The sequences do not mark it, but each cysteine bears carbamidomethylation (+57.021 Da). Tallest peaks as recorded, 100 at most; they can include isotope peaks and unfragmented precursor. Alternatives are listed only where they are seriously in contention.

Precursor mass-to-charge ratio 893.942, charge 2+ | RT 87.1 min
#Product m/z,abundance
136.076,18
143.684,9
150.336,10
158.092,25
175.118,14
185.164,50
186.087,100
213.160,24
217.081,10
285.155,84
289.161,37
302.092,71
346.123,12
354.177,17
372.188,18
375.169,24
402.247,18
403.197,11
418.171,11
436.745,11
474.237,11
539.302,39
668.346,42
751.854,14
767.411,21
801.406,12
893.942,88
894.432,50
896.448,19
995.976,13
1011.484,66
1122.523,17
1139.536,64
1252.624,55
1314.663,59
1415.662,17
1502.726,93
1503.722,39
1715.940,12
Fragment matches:
y1 +R	175.118
y2 +N	289.161
y3 +I	402.247
y4 +H	539.302
y5 +E	668.346
y6 +V	767.411
y7 +E	896.448
y8 +D	1011.484
y9 +Q	1139.536
y10 +L	1252.624
y11 +Y	1415.662
y12 +S	1502.726
y12(2+)	751.854
y13(2+) +V	801.406
b2 +NA	186.087
b3 +V	285.155
b4 +S	372.188
y9-NH3	1122.523
b4-H2O	354.177
a2	158.092
prec(2+)	893.942
imm. Y	136.076
y12 M+1	1503.722
Likeliest peptide: NAVSYLQDEVEHINR [0.99]
Calculated mass: 1785.8646 Da; Share of listed intensity explained: 70%; From protein: Aldehyde-alcohol dehydrogenase (BSQ49_09535, A0A3Q8CY04); Residues: 483-497; Species: Liquorilactobacillus hordei

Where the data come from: The proteins had been digested by trypsin. The spectra come from Q Exactive HF, and fragmentation was by HCD.